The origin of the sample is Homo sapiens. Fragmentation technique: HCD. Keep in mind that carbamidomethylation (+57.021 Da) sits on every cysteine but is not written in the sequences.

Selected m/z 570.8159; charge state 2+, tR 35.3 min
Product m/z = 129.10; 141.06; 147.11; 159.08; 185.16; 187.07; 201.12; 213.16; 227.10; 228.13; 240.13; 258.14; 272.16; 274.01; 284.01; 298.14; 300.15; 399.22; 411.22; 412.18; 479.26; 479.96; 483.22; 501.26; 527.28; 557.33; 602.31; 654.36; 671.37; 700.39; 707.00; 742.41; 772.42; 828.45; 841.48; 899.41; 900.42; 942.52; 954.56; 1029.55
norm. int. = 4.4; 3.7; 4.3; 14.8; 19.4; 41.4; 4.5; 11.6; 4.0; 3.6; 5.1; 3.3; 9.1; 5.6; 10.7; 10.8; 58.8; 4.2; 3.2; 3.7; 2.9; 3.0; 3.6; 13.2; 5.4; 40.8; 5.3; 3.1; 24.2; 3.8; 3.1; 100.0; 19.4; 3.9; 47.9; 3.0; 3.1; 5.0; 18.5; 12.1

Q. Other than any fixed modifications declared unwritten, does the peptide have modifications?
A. The answer is no.

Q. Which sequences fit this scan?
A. GELVANPEALK
How sure: 0.99

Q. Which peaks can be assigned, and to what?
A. 742.41 y7; 300.15 b3; 841.48 y8; 187.07 b2; 557.33 y5; 671.37 y6; 185.16 int. LV-CO; 954.56 y9; 159.08 a2; 213.16 int. LV; 298.14 int. PEA; 272.16 a3; 129.10 y1-H2O; 147.11 y1; 399.22 b4; 227.10 int. PE; 412.18 int. ANPE; 411.22 int. PEAL

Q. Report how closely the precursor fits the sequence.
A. Calculated m/z: 570.8166; error: -1.2 ppm.

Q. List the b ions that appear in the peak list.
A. b2, b3 and b4.